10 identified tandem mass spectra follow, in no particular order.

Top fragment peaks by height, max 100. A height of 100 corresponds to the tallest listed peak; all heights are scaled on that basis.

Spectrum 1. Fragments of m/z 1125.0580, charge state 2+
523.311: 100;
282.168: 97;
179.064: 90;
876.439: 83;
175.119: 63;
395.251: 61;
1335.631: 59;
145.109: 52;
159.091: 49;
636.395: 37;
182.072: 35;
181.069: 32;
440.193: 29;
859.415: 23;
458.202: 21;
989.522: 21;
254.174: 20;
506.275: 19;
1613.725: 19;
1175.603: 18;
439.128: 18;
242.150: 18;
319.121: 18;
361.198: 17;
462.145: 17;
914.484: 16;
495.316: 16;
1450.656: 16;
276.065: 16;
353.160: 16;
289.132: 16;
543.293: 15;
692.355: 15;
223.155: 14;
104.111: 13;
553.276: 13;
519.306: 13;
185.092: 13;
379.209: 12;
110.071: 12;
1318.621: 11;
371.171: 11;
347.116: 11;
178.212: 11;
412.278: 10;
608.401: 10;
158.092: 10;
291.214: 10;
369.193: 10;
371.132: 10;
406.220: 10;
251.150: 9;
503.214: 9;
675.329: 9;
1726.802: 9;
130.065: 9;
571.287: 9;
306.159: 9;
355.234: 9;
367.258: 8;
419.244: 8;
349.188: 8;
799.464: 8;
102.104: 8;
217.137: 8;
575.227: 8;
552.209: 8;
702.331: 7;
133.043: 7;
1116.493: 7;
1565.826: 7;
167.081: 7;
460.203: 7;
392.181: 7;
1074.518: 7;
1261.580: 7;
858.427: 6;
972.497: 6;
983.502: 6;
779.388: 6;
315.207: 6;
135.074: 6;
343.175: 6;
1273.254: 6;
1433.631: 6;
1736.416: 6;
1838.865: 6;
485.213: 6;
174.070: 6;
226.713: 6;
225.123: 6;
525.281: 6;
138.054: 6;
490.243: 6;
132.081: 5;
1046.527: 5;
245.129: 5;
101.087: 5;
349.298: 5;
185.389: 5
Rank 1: [+144.1021]-HIQLYDC[+57.0215]WLPSWSLMR
Confidence: high, 99%
Species: Mus musculus
Assignments: 110.071 (immonium H); 133.043 (immonium C(cam)); 145.109 (whole tag); 158.092 (y1-NH3); 159.091 (immonium W); 167.081 (int PS-H2O); 175.119 (y1); 185.092 (int PS); 242.150 (int IQ); 254.174 (a1); 276.065 (int DC[+57.0215]); 282.168 (b1); 289.132 (y2-NH3); 306.159 (y2); 319.121 (int C[+57.0215]W-CO); 347.116 (int C[+57.0215]W); 353.160 (int PSW-H2O); 355.234 (int IQL); 367.258 (a2); 371.171 (int PSW); 392.181 (int LYD); 395.251 (b2); 419.244 (y3); 439.128 (int YDC[+57.0215]); 458.202 (int PSWS); 460.203 (int C[+57.0215]WL); 462.145 (int DC[+57.0215]W); 495.316 (a3); 506.275 (y4); 523.311 (b3); 552.209 (int LYDC[+57.0215]); 571.287 (int PSWSL); 575.227 (int DC[+57.0215]WL); 608.401 (a4); 636.395 (b4); 675.329 (y5-NH3); 692.355 (y5); 702.331 (int PSWSLM); 779.388 (y6); 799.464 (b5); 858.427 (y7-H2O); 859.415 (y7-NH3); 876.439 (y7); 914.484 (b6); 989.522 (y8); 1046.527 (a7); 1074.518 (b7); 1175.603 (y9); 1335.631 (y10); 1433.631 (y11-NH3); 1450.656 (y11); 1613.725 (y12); 1726.802 (y13)

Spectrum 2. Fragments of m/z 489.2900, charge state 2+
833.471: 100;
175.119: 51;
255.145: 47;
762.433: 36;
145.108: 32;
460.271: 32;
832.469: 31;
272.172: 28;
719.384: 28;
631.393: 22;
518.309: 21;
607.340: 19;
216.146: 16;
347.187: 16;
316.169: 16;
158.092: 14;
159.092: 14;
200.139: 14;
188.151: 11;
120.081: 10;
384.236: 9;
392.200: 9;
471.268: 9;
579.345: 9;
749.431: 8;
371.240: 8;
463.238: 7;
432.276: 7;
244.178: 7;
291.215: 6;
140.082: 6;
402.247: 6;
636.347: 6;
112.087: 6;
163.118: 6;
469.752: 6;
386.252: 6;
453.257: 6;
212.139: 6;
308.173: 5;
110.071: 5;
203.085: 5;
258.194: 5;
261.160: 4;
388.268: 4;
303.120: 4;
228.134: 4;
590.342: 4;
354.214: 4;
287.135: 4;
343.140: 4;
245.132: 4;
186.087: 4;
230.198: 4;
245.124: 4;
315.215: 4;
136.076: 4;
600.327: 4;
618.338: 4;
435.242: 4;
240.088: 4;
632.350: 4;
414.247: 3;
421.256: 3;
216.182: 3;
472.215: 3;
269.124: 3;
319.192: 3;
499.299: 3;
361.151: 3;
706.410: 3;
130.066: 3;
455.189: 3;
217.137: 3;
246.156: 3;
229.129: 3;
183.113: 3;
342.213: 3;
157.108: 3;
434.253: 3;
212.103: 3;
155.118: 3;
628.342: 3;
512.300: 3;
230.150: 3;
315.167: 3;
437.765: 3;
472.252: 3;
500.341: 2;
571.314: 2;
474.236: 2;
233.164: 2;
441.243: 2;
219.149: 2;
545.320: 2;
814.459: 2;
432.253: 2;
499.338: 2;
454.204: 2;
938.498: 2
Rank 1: [+144.1021]-AMLFVPR
Confidence: high, 99%
Species: Mus musculus
Assignments: 112.087 (immonium R-NH3); 120.081 (immonium F); 145.108 (whole tag); 157.108 (y1-H2O); 158.092 (y1-NH3); 175.119 (y1); 188.151 (a1); 216.146 (b1); 255.145 (y2-NH3); 272.172 (y2); 319.192 (a2); 347.187 (b2); 354.214 (y3-NH3); 371.240 (y3); 392.200 (int MLF); 432.276 (a3); 460.271 (b3); 518.309 (y4); 579.345 (a4); 607.340 (b4); 631.393 (y5); 706.410 (b5); 762.433 (y6)

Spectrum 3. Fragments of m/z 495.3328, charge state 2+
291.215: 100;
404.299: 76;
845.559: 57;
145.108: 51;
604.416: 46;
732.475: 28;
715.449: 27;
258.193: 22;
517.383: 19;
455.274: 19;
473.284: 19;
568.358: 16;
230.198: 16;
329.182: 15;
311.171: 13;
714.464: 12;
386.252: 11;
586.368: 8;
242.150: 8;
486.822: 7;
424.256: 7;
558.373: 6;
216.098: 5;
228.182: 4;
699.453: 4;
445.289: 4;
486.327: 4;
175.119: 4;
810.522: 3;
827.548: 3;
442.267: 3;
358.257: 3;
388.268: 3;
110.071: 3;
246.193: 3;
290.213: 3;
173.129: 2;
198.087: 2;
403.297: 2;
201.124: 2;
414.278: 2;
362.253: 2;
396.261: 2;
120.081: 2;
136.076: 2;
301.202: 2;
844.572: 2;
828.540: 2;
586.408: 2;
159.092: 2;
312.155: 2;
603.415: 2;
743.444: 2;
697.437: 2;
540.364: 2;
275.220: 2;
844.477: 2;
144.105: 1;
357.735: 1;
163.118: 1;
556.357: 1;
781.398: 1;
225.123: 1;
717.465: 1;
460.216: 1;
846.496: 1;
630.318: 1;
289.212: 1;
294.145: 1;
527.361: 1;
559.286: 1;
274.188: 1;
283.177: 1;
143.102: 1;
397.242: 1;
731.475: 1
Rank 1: [+144.1021]-IAGSIIK[+144.1021]
Confidence: fairly high, 90%
Species: Mus musculus
Assignments: 145.108 (whole tag); 173.129 (int SI-CO); 198.087 (int AGS-H2O); 201.124 (int SI); 216.098 (int AGS); 230.198 (a1); 258.193 (b1); 274.188 (y1-NH3); 291.215 (y1); 329.182 (int AGSI); 357.735 (y6-H2O++); 358.257 (a3); 386.252 (b3); 404.299 (y2); 445.289 (a4); 455.274 (b4-H2O); 473.284 (b4); 486.327 (prec-H2O++); 486.822 (prec-NH3++); 517.383 (y3); 558.373 (a5); 568.358 (b5-H2O); 586.368 (b5); 586.408 (y4-H2O); 604.416 (y4); 699.453 (b6); 714.464 (y6-H2O); 715.449 (y6-NH3); 732.475 (y6)

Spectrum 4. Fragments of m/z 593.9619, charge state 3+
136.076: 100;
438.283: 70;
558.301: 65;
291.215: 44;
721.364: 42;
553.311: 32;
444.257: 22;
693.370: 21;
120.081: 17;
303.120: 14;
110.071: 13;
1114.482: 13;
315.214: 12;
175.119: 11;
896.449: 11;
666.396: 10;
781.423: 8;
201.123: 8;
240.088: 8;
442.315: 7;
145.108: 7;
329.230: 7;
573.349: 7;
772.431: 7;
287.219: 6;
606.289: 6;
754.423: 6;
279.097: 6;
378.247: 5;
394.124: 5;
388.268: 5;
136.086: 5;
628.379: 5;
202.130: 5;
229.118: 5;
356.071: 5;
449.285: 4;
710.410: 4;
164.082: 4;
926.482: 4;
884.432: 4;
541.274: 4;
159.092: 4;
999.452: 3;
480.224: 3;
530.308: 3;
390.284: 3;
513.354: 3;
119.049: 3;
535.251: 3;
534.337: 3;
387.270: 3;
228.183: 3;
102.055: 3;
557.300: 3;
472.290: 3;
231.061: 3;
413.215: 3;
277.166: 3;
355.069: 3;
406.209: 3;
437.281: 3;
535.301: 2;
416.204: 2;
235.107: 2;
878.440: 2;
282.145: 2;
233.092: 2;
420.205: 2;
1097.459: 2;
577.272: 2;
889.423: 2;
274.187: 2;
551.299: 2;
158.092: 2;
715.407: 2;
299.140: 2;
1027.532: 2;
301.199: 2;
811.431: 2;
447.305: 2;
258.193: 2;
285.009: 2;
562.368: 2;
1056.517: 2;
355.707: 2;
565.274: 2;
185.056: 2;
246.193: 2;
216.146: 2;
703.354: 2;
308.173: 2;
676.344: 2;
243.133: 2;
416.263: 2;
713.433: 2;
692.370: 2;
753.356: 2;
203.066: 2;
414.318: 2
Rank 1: [+144.1021]-GIENYYDDLDFK[+144.1021]
Confidence: high, 99%
Species: Mus musculus
Assignments: 102.055 (immonium E); 120.081 (immonium F); 136.076 (immonium Y); 145.108 (whole tag); 201.123 (int DL-CO); 202.130 (b1); 203.066 (int DD-CO); 229.118 (int DL); 231.061 (int DD); 243.133 (int IE); 274.187 (y1-NH3); 279.097 (int YD); 287.219 (a2); 291.215 (y1); 315.214 (b2); 394.124 (int YDD); 416.263 (a3); 438.283 (y2); 444.257 (b3); 530.308 (a4); 535.301 (y3-H2O); 541.274 (b4-NH3); 553.311 (y3); 558.301 (b4); 666.396 (y4); 693.370 (a5); 703.354 (b5-H2O); 721.364 (b5); 781.423 (y5); 878.440 (y6-H2O); 884.432 (b6); 896.449 (y6); 999.452 (b7); 1097.459 (b8-NH3); 1114.482 (b8)

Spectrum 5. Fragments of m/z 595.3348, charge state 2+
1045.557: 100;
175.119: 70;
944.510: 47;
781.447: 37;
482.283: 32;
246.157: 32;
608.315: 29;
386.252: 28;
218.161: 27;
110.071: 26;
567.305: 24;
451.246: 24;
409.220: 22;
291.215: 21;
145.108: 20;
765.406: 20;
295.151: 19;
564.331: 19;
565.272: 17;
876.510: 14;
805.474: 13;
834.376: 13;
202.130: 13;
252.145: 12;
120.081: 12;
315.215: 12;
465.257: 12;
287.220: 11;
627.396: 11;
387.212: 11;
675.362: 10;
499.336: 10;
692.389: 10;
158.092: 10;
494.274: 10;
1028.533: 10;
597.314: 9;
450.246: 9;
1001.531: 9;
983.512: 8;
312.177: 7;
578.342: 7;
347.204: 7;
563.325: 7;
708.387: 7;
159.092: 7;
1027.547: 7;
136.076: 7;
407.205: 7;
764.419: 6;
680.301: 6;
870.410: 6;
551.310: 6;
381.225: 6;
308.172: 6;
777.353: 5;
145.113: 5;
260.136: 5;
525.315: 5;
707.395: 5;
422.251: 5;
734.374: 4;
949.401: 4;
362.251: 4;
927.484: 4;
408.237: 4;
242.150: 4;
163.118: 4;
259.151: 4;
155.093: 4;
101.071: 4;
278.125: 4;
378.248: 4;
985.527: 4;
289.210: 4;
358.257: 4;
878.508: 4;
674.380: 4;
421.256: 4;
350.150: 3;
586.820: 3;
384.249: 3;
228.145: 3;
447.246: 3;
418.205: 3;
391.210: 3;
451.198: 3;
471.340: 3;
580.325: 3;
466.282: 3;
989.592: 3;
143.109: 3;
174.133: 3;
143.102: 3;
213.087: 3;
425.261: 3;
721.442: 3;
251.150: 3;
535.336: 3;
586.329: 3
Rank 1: [+144.1021]-TYWIGLHR
Confidence: high, 99%
Species: Mus musculus
Assignments: 110.071 (immonium H); 136.076 (immonium Y); 145.108 (whole tag); 158.092 (y1-NH3); 159.092 (immonium W); 175.119 (y1); 218.161 (a1); 246.157 (b1); 251.150 (int LH); 295.151 (y2-NH3); 308.172 (int GLH); 312.177 (y2); 350.150 (int YW); 381.225 (a2); 391.210 (b2-H2O); 408.237 (y3-NH3); 409.220 (b2); 421.256 (int IGLH); 425.261 (y3); 465.257 (y4-NH3); 482.283 (y4); 567.305 (a3); 578.342 (y5-NH3); 586.329 (prec-H2O++); 586.820 (prec-NH3++); 708.387 (b4); 764.419 (y6-NH3); 765.406 (b5); 781.447 (y6); 927.484 (y7-NH3); 944.510 (y7)

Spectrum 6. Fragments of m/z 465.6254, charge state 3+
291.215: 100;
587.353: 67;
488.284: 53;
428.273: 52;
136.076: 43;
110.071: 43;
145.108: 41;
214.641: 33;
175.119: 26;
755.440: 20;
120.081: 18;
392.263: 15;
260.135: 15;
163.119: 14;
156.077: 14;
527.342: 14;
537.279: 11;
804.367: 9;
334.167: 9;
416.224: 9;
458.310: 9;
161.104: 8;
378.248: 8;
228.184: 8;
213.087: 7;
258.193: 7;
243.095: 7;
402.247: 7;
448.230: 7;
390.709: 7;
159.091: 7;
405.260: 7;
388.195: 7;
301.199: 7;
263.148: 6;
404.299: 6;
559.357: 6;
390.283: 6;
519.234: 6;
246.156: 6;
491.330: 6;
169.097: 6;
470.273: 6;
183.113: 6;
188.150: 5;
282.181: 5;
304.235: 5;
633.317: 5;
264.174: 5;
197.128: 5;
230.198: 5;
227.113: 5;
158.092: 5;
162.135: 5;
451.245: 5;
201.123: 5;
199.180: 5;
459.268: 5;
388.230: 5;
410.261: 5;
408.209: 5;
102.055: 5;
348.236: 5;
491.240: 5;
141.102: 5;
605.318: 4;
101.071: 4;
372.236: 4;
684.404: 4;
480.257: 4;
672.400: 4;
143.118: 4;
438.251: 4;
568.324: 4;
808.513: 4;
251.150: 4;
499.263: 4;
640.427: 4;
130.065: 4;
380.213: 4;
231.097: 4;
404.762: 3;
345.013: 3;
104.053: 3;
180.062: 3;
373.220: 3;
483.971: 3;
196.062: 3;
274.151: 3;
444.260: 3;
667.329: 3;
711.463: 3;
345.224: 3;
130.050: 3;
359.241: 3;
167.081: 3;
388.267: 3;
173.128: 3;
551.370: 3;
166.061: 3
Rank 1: [+144.1021]-LTEVPALVHK[+144.1021]
Confidence: high, 99%
Species: Mus musculus
Assignments: 102.055 (immonium E); 110.071 (immonium H); 141.102 (int PA-CO); 145.108 (whole tag); 169.097 (int PA); 197.128 (int VP); 213.087 (int TE-H2O); 214.641 (y2++); 230.198 (a1); 231.097 (int TE); 258.193 (b1); 264.174 (y3++); 282.181 (int PAL); 291.215 (y1); 359.241 (b2); 404.762 (y6++); 410.261 (y2-H2O); 428.273 (y2); 470.273 (b3-H2O); 488.284 (b3); 527.342 (y3); 559.357 (a4); 587.353 (b4); 640.427 (y4); 684.404 (b5); 711.463 (y5); 755.440 (b6); 808.513 (y6)

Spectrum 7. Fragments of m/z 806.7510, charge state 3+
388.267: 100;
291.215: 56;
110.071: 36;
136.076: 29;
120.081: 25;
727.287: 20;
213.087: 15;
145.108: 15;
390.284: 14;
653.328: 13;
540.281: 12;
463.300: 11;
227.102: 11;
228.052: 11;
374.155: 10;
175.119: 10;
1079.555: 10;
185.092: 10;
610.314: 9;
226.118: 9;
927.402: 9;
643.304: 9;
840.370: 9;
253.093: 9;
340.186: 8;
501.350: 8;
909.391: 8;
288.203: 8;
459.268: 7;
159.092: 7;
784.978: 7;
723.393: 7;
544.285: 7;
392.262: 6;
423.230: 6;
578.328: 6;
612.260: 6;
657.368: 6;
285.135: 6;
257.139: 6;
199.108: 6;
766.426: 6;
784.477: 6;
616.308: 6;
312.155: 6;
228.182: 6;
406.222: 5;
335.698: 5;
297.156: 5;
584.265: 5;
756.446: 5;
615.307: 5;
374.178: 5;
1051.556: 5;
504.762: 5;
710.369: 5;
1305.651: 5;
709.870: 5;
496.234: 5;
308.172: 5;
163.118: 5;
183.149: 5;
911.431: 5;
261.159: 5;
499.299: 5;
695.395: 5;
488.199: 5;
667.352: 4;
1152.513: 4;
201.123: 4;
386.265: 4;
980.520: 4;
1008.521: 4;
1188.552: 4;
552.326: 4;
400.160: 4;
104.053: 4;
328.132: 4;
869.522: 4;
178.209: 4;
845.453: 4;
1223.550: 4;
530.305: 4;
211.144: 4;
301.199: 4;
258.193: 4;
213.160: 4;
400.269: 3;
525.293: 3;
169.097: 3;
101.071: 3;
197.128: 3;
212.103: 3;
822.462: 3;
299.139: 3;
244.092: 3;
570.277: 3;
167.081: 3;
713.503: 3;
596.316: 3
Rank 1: [+144.1021]-AHIDDSQIDELASIVDFNK[+144.1021]
Confidence: fairly high, 90%
Species: Mus musculus
Assignments: 101.071 (immonium Q); 110.071 (immonium H); 120.081 (immonium F); 145.108 (whole tag); 291.215 (y1); 552.326 (y3); 570.277 (b9++); 667.352 (y4); 766.426 (y5); 911.431 (b7)

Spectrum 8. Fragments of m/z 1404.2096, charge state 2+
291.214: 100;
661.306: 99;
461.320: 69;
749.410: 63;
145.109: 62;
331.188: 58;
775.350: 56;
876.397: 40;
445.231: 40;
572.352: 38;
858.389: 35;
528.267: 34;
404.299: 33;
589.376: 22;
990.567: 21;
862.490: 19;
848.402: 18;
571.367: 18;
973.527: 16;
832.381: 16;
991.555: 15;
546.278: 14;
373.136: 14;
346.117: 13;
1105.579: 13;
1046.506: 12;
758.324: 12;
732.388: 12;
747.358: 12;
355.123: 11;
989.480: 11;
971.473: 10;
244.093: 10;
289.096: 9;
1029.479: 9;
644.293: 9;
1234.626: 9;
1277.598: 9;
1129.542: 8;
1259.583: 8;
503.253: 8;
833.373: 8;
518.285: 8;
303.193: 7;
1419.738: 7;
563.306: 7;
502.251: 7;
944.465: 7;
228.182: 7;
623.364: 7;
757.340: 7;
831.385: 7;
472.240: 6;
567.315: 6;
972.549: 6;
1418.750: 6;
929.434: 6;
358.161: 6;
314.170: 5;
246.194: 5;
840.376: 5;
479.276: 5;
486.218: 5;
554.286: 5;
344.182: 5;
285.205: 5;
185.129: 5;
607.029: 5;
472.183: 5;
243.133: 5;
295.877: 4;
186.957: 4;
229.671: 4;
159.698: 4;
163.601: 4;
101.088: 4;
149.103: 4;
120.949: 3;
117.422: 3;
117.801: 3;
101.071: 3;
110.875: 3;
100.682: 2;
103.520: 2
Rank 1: [+144.1021]-WNTDNTLGTEIAIEDQIC[+57.0215]QGLK[+144.1021]
Confidence: high, 99%
Species: Mus musculus
Assignments: 101.071 (immonium Q); 145.109 (whole tag); 185.129 (int IA); 243.133 (int EI); 244.093 (int DQ); 289.096 (int C[+57.0215]Q); 291.214 (y1); 303.193 (a1); 314.170 (int EIA); 331.188 (b1); 344.182 (int TEI); 346.117 (int C[+57.0215]QG); 355.123 (int EDQ-H2O); 358.161 (int IED); 373.136 (int EDQ); 404.299 (y2); 445.231 (b2); 461.320 (y3); 486.218 (int IEDQ); 518.285 (a3); 528.267 (b3-H2O); 546.278 (b3); 571.367 (y4-H2O); 572.352 (y4-NH3); 589.376 (y4); 661.306 (b4); 732.388 (y5-NH3); 747.358 (a5); 749.410 (y5); 757.340 (b5-H2O); 758.324 (b5-NH3); 775.350 (b5); 848.402 (a6); 858.389 (b6-H2O); 862.490 (y6); 876.397 (b6); 971.473 (b7-H2O); 973.527 (y7-NH3); 989.480 (b7); 1029.479 (b8-NH3); 1046.506 (b8); 1105.579 (y8); 1129.542 (b9-H2O); 1234.626 (y9); 1418.750 (y11)

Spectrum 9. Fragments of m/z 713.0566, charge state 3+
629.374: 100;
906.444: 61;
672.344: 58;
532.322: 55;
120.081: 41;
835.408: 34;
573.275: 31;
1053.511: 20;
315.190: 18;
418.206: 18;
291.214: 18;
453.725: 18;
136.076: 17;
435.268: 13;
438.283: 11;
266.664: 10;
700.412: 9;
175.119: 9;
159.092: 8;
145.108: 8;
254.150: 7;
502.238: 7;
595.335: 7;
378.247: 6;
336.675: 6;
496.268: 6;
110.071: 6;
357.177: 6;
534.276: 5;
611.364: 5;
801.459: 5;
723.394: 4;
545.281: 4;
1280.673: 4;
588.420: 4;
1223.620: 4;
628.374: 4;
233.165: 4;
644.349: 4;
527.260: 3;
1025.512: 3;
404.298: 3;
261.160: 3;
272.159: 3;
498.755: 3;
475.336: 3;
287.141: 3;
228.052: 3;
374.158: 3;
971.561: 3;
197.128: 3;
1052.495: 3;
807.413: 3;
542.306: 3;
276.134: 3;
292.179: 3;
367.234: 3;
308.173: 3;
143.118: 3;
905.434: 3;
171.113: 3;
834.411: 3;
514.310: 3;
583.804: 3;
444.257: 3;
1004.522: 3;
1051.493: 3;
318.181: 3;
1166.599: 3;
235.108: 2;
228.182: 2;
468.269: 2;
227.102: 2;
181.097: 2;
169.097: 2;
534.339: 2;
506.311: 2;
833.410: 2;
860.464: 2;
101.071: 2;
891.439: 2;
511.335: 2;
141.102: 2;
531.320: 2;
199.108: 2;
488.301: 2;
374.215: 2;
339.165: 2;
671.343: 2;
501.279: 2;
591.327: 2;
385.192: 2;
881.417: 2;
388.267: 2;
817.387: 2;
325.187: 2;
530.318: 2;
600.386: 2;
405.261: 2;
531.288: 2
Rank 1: [+144.1021]-ENNAVYAFLGLTAPPGSK[+144.1021]
Confidence: high, 99%
Species: Mus musculus
Assignments: 120.081 (immonium F); 136.076 (immonium Y); 141.102 (int AP-CO); 143.118 (int AV-CO); 145.108 (whole tag); 169.097 (int AP); 171.113 (int AV); 233.165 (int FL-CO); 235.108 (int YA); 254.150 (int GLT-H2O); 261.160 (int FL); 266.664 (y4++); 272.159 (int GLT); 291.214 (y1); 315.190 (y5++); 318.181 (int FLG); 339.165 (int PPGS); 378.247 (y2); 435.268 (y3); 502.238 (b3); 514.310 (y4-H2O); 532.322 (y4); 545.281 (a4); 573.275 (b4); 611.364 (y5-H2O); 629.374 (y5); 644.349 (a5); 672.344 (b5); 700.412 (y6); 801.459 (y7); 807.413 (a6); 835.408 (b6); 906.444 (b7); 971.561 (y9); 1025.512 (a8); 1053.511 (b8); 1166.599 (b9); 1223.620 (b10)

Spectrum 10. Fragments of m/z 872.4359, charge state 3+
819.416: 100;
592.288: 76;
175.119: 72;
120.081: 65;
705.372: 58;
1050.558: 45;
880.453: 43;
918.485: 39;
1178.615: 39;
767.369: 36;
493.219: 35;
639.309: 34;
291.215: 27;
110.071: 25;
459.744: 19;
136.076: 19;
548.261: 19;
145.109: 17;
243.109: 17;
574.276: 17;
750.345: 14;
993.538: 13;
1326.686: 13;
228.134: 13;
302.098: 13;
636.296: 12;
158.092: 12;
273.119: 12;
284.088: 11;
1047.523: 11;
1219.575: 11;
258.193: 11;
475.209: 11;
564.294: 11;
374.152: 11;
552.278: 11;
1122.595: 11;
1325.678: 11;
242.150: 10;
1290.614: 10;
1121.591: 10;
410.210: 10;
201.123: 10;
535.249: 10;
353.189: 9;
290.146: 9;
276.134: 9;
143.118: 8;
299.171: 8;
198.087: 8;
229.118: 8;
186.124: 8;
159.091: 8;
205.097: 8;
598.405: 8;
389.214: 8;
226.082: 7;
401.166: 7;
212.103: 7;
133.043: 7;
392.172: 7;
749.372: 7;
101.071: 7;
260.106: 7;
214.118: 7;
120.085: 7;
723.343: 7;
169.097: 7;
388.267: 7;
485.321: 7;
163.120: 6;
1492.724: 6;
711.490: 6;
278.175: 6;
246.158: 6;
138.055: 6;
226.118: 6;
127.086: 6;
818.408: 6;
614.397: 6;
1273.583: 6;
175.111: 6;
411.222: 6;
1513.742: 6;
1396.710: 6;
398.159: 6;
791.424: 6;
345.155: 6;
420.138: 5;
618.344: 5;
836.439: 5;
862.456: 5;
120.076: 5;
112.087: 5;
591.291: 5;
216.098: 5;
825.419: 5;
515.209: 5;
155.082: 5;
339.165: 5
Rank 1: [+144.1021]-SC[+57.0215]TVLNVEGDAFGAGLLQSYVDR
Confidence: high, 99%
Species: Mus musculus
Assignments: 101.071 (immonium Q); 112.087 (immonium R-NH3); 120.081 (immonium F); 133.043 (immonium C(cam)); 136.076 (immonium Y); 145.109 (whole tag); 158.092 (y1-NH3); 175.119 (y1); 186.124 (int NV-CO); 198.087 (int QS-H2O); 201.123 (int TV); 205.097 (int FG); 214.118 (int NV); 216.098 (int QS); 228.134 (int LN); 229.118 (int VE); 242.150 (int LQ); 273.119 (y2-NH3); 276.134 (int AFG); 284.088 (int EGD-H2O); 290.146 (y2); 299.171 (int GAGL); 302.098 (int EGD); 389.214 (y3); 392.172 (b2); 401.166 (int VEGD); 475.209 (b3-H2O); 493.219 (b3); 535.249 (y4-NH3); 552.278 (y4); 564.294 (a4); 574.276 (b4-H2O); 592.288 (b4); 639.309 (y5); 705.372 (b5); 750.345 (y6-NH3); 767.369 (y6); 791.424 (a6); 819.416 (b6); 880.453 (y7); 918.485 (b7); 993.538 (y8); 1047.523 (b8); 1050.558 (y9); 1121.591 (y10); 1122.595 (y10 isotope); 1178.615 (y11); 1219.575 (b10); 1273.583 (b11-NH3); 1290.614 (b11); 1325.678 (y12); 1326.686 (y12 isotope); 1396.710 (y13)

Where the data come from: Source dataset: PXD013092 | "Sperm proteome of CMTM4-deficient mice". In terms of species, the sample is from Mus musculus. Protease: trypsin. Recorded on Q Exactive.